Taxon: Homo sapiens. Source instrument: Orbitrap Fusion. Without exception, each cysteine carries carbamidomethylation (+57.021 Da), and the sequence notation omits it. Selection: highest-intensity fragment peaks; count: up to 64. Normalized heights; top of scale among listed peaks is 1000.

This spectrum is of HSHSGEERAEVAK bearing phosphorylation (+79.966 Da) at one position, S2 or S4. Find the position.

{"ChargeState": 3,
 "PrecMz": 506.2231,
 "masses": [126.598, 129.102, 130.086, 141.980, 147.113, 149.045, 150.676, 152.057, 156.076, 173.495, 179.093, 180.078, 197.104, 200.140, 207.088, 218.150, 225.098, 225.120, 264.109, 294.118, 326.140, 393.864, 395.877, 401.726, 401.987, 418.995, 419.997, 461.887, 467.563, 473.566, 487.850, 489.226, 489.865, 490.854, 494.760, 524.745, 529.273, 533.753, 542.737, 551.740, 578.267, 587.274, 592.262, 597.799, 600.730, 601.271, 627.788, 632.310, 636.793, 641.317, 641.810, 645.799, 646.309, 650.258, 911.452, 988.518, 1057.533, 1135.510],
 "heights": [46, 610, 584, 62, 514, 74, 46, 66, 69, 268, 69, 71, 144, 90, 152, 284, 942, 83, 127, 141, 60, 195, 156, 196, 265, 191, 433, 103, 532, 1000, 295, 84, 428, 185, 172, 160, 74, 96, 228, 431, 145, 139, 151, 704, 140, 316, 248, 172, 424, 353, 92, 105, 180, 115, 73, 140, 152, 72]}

The modification is placed on S4, which gives HSHS[Phospho]GEERAEVAK. Looking at b2+ at 225.098 and y10++ at 578.267, the match is with S4, not with S2.

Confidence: 99%
Assignments:
y1-H2O+ 129.102
y1-NH3+ 130.086
y1+ 147.113
a2+ 197.104
y2-H2O+ 200.140
b2-H2O+ 207.088
y2+ 218.150
b2+ 225.098
y7++ 401.726
prec-H3PO4+++ 473.566
y9++ 494.760
y10-H3PO4++ 529.273
b10-H3PO4++ 551.740
y10++ 578.267
y11-H3PO4++ 597.799
b10++ 600.730
b11-H3PO4++ 601.271
b12-H3PO4++ 636.793
y12-H3PO4++ 641.317
y12-H3PO4++ isotope 641.810
b11++ 650.258
y9+ 988.518
y10-H3PO4+ 1057.533